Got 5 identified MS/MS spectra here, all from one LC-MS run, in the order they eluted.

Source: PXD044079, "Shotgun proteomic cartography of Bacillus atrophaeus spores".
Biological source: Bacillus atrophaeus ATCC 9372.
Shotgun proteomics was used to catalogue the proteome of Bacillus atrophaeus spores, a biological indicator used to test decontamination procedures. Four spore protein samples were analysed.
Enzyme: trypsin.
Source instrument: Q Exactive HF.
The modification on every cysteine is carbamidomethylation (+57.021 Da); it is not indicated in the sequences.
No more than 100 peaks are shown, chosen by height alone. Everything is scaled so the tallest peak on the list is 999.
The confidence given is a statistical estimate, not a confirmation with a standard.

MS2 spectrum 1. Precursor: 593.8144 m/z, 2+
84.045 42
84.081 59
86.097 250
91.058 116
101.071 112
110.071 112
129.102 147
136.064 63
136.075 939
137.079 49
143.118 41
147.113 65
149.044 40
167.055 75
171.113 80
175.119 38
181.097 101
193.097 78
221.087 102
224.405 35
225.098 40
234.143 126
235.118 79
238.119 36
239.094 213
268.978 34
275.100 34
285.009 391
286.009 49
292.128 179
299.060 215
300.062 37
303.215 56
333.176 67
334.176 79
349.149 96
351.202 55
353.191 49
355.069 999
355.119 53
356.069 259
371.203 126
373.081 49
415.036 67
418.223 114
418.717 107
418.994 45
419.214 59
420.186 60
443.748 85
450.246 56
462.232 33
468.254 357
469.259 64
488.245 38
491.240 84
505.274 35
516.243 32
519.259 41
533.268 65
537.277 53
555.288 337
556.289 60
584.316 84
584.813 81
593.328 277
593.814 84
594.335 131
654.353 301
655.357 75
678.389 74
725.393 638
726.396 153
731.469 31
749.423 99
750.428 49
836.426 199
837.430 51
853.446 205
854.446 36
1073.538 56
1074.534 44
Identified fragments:
mz,ion
136.075,Y immonium
725.393,y7
468.254,y4
555.288,y5
654.353,y6
86.097,L/I immonium
853.446,y8
836.426,y8-NH3
292.128,YQ internal
726.396,y7+i
129.102,y1-H2O
234.143,y2
371.203,y3
418.223,y8-H2O(2+)
101.071,Q immonium
110.071,H immonium
418.717,y8-NH3(2+)
349.149,GYQ internal
593.814,p(2+)
171.113,b2
235.118,PH internal
334.176,b3
655.357,y6+i
533.268,b5
147.113,y1
469.259,y4+i
556.289,y5+i
420.186,GYQA internal
84.081,K-NH3 immonium
450.246,y4-H2O
1073.538,y10
537.277,y10(2+)
837.430,y8-NH3+i
137.079,Y immonium+i
353.191,y3-H2O
1074.534,y10+i
84.045,Q-NH3 immonium
143.118,a2
225.098,HS internal
854.446,y8+i
505.274,a5
462.232,b4
516.243,b5-NH3
Peptide call: LGYQAVSPHSK
P(correct): 99%

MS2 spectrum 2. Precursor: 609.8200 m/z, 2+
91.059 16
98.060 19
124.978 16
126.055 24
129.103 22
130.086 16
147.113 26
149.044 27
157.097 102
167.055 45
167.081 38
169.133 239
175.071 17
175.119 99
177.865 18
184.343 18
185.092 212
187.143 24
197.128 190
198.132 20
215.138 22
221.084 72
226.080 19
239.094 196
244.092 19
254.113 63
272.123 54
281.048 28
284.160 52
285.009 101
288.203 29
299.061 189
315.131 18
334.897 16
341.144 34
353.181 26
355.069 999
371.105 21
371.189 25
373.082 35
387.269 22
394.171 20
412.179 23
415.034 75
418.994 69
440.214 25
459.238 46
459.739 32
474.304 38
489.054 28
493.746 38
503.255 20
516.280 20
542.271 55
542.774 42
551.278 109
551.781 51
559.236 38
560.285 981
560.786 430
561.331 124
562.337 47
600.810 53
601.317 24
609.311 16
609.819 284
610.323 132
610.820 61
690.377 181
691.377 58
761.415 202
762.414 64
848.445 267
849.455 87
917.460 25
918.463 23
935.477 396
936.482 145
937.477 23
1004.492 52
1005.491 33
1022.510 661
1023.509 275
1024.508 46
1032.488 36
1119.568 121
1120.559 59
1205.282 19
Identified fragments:
mz,ion
560.285,y11(2+)
1022.510,y10
560.786,y11(2+)+i
935.477,y9
609.819,p(2+)
1023.509,y10+i
848.445,y8
169.133,a2
185.092,PS internal
761.415,y7
197.128,b2
690.377,y6
936.482,y9+i
610.323,p(2+)+i
561.331,y5
1119.568,y11
551.278,y11-H2O(2+)
157.097,PS-CO internal
175.119,y1
849.455,y8+i
762.414,y7+i
254.113,PSS-H2O internal
610.820,p(2+)+2i
691.377,y6+i
272.123,PSS internal
600.810,p-H2O(2+)
284.160,b3
1004.492,y10-H2O
551.781,y11-H2O(2+)+i
562.337,y5+i
459.238,y9-H2O(2+)
1024.508,y10+2i
474.304,y4
559.236,PSSSAE internal
167.081,PS-H2O internal
1005.491,y10-H2O+i
459.739,y9-H2O(2+)+i
288.203,y2
353.181,b4-H2O
440.214,b5-H2O
917.460,y9-H2O
371.189,b4
601.317,p-H2O(2+)+i
918.463,y9-H2O+i
387.269,y3
198.132,b2+i
175.071,SS internal
Peptide call: VPSSSAESSVIR
P(correct): 99%

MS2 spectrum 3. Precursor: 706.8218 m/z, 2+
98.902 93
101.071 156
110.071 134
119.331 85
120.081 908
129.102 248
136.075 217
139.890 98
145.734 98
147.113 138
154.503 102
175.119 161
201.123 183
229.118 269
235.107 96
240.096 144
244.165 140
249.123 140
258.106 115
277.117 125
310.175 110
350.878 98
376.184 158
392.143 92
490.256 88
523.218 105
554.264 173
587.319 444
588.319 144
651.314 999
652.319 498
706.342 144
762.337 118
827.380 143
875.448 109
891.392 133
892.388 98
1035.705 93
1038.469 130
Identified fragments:
mz,ion
651.314,y5
120.081,F immonium
652.319,y5+i
587.319,y5-CH4SO
229.118,b2
129.102,y1-H2O
136.075,Y immonium
201.123,a2
554.264,y4
376.184,b3
101.071,Q immonium
240.096,EQ-H2O internal
588.319,y5-CH4SO+i
249.123,FE-CO internal
147.113,y1
891.392,y7-NH3
277.117,FE internal
762.337,b6
258.106,EQ internal
310.175,y2
892.388,y7-NH3+i
392.143,DFE internal
Peptide call: IDFEQEPPM(ox)YK
P(correct): 99%

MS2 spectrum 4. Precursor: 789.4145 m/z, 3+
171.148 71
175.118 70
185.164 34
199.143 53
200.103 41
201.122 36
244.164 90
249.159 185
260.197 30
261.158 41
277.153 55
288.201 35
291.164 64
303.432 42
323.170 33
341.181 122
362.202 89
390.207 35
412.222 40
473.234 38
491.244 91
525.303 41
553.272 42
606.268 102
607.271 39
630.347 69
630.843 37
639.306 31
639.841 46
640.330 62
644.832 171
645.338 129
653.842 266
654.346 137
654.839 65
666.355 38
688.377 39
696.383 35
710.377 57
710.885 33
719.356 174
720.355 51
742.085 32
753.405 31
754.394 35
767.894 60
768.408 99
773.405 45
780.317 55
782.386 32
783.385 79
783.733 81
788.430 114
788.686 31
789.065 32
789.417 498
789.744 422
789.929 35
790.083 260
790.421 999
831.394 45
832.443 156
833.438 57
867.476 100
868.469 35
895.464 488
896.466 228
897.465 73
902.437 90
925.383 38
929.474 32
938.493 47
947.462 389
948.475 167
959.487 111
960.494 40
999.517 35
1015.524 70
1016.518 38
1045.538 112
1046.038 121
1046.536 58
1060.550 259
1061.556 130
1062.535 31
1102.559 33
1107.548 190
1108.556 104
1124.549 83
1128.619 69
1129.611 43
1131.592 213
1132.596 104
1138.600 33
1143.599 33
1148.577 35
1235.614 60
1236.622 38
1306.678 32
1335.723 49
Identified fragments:
mz,ion
895.464,b7
947.462,y9
653.842,b11(2+)
1060.550,y10
896.466,b7+i
1131.592,y11
1107.548,b9
249.159,a2
719.356,y7
644.832,b11-H2O(2+)
832.443,y8
654.346,b11(2+)+i
1061.556,y10+i
645.338,b11-H2O(2+)+i
341.181,PDK internal
1046.038,y19(2+)+i
1045.538,y19(2+)
1108.556,b9+i
1132.596,y11+i
606.268,y6
491.244,y5
362.202,y4
783.733,p-NH3(3+)
897.465,b7+2i
630.347,y12(2+)
291.164,y3
640.330,PDKAID internal
767.894,b13(2+)
1235.614,b10
1046.536,y19(2+)+2i
710.377,b12(2+)
277.153,b2
720.355,y7+i
938.493,b16(2+)
261.158,FL internal
525.303,PDKAI internal
607.271,y6+i
473.234,y5-H2O
1236.622,b10+i
630.843,y12(2+)+i
201.122,IS internal
710.885,b12(2+)+i
929.474,b16-H2O(2+)
782.386,b6
1306.678,b11
Peptide call: YISDRFLPDKAIDLIDEAGSK
P(correct): 99%

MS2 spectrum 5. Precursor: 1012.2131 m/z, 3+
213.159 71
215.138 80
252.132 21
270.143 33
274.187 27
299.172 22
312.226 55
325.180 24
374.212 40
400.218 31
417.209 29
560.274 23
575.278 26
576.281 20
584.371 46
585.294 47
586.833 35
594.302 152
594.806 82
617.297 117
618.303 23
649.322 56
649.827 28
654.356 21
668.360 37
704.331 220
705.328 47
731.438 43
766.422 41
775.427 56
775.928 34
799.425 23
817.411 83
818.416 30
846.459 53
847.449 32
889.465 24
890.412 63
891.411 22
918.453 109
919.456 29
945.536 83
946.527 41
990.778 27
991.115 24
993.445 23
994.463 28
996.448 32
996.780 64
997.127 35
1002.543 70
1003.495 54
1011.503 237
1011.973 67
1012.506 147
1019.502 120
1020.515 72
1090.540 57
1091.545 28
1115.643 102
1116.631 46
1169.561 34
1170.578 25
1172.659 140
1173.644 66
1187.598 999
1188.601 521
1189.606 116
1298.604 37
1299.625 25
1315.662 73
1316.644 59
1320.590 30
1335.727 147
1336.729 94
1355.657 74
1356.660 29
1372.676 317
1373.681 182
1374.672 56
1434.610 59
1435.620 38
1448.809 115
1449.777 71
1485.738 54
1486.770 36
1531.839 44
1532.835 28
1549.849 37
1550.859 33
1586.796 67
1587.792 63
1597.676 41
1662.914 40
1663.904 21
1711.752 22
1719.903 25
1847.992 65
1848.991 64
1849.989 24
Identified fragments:
mz,ion
1187.598,y12
1188.601,y12+i
1372.676,y14
704.331,y7
1373.681,y14+i
594.302,y12(2+)
1335.727,b12
1172.659,b11
1019.502,y10
617.297,y6
1189.606,y12+2i
1448.809,b13
918.453,y9
1115.643,b10
1336.729,b12+i
817.411,y8
945.536,b8
594.806,y12(2+)+i
215.138,TL internal
1355.657,y14-NH3
1315.662,y13
1002.543,b9
1586.796,y16
1847.992,b17
1848.991,b17+i
1587.792,y16+i
1090.540,y11
649.322,y13-H2O(2+)
775.427,b14(2+)
1485.738,y15
846.459,b7
705.328,y7+i
585.294,y12-H2O(2+)
584.371,b5
1531.839,b14-H2O
731.438,b6
766.422,b14-H2O(2+)
374.212,y3
1662.914,b15
1298.604,y13-NH3
668.360,b12(2+)
1549.849,b14
586.833,b11(2+)
775.928,b14(2+)+i
1169.561,y12-H2O
270.143,PAT internal
1550.859,b14+i
400.218,TLGQ internal
818.416,y8+i
1356.660,y14-NH3+i
919.456,y9+i
1532.835,b14-H2O+i
649.827,y13-H2O(2+)+i
1091.545,y11+i
1849.989,b17+2i
560.274,y5
618.303,y6+i
299.172,LGQ internal
252.132,y4(2+)
1663.904,b15+i
Peptide call: KLQTLFDVGLGYITLGQPATTLSGGEAQR
P(correct): 99%